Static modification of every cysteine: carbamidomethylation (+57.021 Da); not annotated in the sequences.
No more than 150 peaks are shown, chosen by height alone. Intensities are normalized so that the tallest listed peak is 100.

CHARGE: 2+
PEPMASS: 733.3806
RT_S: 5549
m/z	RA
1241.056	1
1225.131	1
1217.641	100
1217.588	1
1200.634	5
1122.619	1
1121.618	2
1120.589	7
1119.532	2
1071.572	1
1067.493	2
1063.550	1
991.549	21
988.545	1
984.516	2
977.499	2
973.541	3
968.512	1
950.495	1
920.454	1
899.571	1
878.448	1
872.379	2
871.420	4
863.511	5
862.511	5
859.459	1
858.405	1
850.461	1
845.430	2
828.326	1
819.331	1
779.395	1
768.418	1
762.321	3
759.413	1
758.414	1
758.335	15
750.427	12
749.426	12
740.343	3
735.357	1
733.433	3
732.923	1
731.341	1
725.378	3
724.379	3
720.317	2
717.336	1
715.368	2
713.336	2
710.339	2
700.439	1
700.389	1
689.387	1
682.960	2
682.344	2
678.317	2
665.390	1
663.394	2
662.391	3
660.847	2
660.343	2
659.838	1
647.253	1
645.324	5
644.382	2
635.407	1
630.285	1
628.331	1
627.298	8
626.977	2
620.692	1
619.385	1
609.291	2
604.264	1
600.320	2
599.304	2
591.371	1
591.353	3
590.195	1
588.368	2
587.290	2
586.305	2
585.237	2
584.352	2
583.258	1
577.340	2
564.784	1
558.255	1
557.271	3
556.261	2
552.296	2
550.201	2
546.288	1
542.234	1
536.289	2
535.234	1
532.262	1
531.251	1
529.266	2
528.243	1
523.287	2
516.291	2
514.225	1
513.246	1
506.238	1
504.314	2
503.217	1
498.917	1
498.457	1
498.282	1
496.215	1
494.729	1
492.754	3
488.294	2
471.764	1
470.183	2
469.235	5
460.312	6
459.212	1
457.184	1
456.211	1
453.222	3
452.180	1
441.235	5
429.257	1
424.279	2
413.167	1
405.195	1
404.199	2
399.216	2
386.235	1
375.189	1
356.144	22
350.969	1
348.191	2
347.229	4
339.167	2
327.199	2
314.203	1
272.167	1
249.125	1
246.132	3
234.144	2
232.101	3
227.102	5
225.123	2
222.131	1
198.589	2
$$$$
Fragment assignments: 234.14 -> y2, 347.23 -> y3, 460.31 -> y4, 591.35 -> y5, 662.39 -> y6, 749.43 -> y7, 862.51 -> y8, 991.55 -> y9, 1120.59 -> y10, 1217.64 -> y11, 249.13 -> b2, 604.26 -> b5, 1119.53 -> b10, 644.38 -> y6-H2O, 973.54 -> y9-H2O, 600.32 -> y11-H2O^2, 724.38 -> precursor-H2O^2, 227.10 -> PE internal, 356.14 -> PEE internal, 459.21 -> EEIS internal, 556.26 -> PEEIS internal, 627.30 -> PEEISA internal, 663.39 -> y6 iso1, 750.43 -> y7 iso1
ID: FTPEEISAMILSK
P(correct): 99%
Molecular formula: C66H108N14O21S
Calculated monoisotopic mass: 1464.7534 Da
Precursor error: -4.6 ppm
Cleavages seen: 10 of 12
Organism: Schizosaccharomyces pombe
Precursor neutral mass: 1464.747 Da

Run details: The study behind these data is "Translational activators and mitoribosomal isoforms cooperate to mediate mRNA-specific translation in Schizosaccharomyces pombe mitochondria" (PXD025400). The sample was obtained from Schizosaccharomyces pombe 927. Protease for the digest: trypsin. These spectra were measured on timsTOF Pro.